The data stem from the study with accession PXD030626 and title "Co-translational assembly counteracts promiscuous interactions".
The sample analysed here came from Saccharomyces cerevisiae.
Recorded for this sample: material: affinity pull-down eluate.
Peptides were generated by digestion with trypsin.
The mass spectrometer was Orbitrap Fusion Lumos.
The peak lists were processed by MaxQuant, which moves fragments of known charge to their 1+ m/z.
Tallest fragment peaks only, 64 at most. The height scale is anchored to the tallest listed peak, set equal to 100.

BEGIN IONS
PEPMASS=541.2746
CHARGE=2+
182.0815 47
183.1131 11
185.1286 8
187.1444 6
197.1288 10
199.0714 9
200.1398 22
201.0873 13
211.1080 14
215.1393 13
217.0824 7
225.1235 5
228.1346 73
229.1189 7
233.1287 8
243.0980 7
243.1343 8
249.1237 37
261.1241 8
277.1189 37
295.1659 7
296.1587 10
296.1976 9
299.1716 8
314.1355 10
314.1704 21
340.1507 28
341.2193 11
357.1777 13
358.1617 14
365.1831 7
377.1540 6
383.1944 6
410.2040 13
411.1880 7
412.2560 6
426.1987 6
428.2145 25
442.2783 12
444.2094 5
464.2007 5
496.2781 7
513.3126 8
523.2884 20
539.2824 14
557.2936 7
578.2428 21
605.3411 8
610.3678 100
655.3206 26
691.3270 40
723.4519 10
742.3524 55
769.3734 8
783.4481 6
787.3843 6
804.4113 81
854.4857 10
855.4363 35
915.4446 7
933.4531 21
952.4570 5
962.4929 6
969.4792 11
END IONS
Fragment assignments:
182.0815	y1 +Y
295.1659	y2 +L
243.1343	b2 +EL
444.2094	b4 +SN
557.2936	b5 +L
787.3843	b7 +ET
225.1235	b2-18
426.1987	b4-18
539.2824	b5-18
769.3734	b7-18
215.1393	a2
Possible peptides:
1. ELSNLETLY 0.90
PTMs: none
Chemical formula: C48H76N10O18
Monoisotopic mass: 1080.5339 Da
Precursor mass error: +0.7 ppm
Explained intensity: 12%
Protein's organism: Saccharomyces cerevisiae
Residues whose order the peaks leave open: E1-L2, S3-N4, E6-T7